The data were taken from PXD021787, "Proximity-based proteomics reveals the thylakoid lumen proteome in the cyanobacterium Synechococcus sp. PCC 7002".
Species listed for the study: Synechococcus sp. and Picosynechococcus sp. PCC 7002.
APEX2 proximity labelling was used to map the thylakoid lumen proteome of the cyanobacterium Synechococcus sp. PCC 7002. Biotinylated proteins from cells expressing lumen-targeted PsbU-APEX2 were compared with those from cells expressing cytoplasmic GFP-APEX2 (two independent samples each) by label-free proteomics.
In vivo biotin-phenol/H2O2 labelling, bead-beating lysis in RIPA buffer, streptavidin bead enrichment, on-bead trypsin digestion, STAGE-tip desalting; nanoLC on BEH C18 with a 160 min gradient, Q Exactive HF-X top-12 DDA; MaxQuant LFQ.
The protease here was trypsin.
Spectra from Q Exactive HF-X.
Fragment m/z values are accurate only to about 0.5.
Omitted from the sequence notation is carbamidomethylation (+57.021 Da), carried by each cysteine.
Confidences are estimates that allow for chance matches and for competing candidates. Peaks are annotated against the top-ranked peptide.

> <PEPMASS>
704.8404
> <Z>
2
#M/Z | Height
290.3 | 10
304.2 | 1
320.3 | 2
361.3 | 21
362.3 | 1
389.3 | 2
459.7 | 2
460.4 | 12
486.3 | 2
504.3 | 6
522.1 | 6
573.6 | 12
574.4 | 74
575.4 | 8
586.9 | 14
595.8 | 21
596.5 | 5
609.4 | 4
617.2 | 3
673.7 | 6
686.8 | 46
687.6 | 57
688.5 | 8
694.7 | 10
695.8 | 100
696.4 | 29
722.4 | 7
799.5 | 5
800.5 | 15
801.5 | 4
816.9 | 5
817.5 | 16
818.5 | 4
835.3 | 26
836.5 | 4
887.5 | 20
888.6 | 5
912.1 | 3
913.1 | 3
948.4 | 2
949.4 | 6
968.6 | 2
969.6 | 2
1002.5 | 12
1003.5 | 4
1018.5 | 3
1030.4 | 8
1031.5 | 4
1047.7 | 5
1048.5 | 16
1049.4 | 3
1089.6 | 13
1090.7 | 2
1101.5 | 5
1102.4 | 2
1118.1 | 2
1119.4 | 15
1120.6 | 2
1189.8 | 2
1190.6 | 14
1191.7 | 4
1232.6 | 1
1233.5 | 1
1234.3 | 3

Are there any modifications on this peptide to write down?
Nope.

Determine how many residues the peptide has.
It has 13 residues.

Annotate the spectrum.
290.3 y2, 320.3 b3, 361.3 y3, 362.3 y3+i, 389.3 b4-H2O, 460.4 y4, 504.3 b5-H2O, 522.1 b5, 574.4 y5, 575.4 y5+i, 586.9 y11-H2O^2, 595.8 y11^2, 609.4 b6, 687.6 y6, 688.5 y6+i, 695.8 prec-H2O^2, 722.4 b7, 800.5 y7, 801.5 y7+i, 817.5 b8-H2O, 818.5 b8-H2O+i, 835.3 b8, 887.5 y8, 888.6 y8+i, 949.4 b9, 1002.5 y9, 1003.5 y9+i, 1030.4 b10-H2O, 1048.5 b10, 1049.4 b10+i, 1089.6 y10, 1090.7 y10+i, 1101.5 b11-H2O, 1119.4 b11, 1120.6 b11+i, 1190.6 y11, 1191.7 y11+i

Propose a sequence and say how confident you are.
SMTSDSLINVADR (0.99)

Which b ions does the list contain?
b3, b5, b6, b7, b8, b9, b10 and b11.